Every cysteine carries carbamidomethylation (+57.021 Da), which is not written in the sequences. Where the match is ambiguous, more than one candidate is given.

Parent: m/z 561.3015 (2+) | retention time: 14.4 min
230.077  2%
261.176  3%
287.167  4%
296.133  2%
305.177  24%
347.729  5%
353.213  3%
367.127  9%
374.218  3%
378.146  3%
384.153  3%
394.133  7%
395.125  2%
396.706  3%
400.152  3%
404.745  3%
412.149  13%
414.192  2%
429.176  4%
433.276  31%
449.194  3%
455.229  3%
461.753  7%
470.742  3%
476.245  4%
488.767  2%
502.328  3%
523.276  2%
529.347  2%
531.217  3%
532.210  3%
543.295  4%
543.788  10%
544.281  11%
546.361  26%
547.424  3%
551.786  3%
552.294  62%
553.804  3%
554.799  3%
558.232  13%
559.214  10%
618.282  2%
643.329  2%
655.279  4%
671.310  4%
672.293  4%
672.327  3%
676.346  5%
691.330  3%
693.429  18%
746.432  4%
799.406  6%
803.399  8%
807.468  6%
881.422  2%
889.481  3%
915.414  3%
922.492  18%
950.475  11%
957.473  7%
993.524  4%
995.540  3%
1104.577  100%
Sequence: QADNFIKTGK (confidence 0.99)
Calculated mass: 1120.5877 Da
Precursor mass error: +0.7 ppm
Intensity explained: 50%
Bonds covered: 7 of 9
Source protein: RbsB-2, ribose ABC transporter, periplasmic D-ribose-binding protein (rbsB-2, Q578Y0)
Protein positions: 275-284
Protein's organism: Brucella abortus
Measured neutral mass: 1120.588 Da
Order taken from the database: T8-K10
Marked peaks: int(DN) (230.08) | y(3)-H2O (287.17) | y(3) (305.18) | b(4)-NH3 (412.15) | b(4) (429.18) | y(4) (433.28) | y(8)++ (461.75) | y(9)-NH3++ (488.77) | y(5) (546.36) | p-H2O++ (552.29) | b(5)-H2O (558.23) | b(5)-NH3 (559.21) | b(6)-H2O (671.31) | b(6)-NH3 (672.29) | y(6) (693.43) | b(7)-H2O (799.41) | y(7) (807.47) | y(8) (922.49) | b(9)-H2O (957.47) | y(9) (993.52)

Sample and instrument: Sampled organism(s): Brucella abortus. Conditions of this sample: material: cell lysate; extract: Strep-tag affinity pull-down of MpcA (MagStrep XT beads). The peptides come from proteins digested with trypsin. These spectra were measured on timsTOF Pro.